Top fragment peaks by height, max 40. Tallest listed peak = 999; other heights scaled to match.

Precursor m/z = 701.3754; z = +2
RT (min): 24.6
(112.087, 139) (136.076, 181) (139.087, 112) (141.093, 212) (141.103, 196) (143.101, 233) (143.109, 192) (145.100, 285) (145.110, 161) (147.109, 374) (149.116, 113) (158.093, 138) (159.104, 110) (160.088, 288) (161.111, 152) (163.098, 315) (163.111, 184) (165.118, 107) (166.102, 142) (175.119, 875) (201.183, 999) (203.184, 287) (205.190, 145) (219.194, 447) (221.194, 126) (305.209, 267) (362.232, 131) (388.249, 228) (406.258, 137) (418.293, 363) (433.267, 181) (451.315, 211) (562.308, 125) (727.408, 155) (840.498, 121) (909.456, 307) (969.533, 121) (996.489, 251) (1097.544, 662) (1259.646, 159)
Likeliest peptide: (itraq8)-TSPFAFTGNR 0.90
PTMs: an iTRAQ 8-plex tag on the N-terminus
Molecular formula: C56[13C]7H96N17[15N]O18
Theoretical neutral mass: 1400.7355 Da
Precursor error: +0.5 ppm
Intensity explained: 19%
Backbone bonds with an ion: 3 of 9
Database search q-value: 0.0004
What each peak is:
m/z 175.119: y1
m/z 909.456: y8
m/z 996.489: y9
m/z 406.258: b1
m/z 158.093: y1-NH3
m/z 112.087: immonium R-NH3

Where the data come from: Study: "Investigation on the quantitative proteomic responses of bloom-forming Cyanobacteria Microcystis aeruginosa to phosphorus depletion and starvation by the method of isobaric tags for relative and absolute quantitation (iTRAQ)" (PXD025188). Sample: Microcystis aeruginosa. Experimental condition: strain: FACHB-905; material: cells; medium: BG-11 with varied phosphorus; time: 7 days; mixed conditions: phosphorus 5.4 mg/L (2 replicates), 0.054 mg/L (3 replicates), 0 mg/L (3 replicates); fraction: SCX fraction 5. Cleaved with trypsin. Measured on Q Exactive HF (HCD).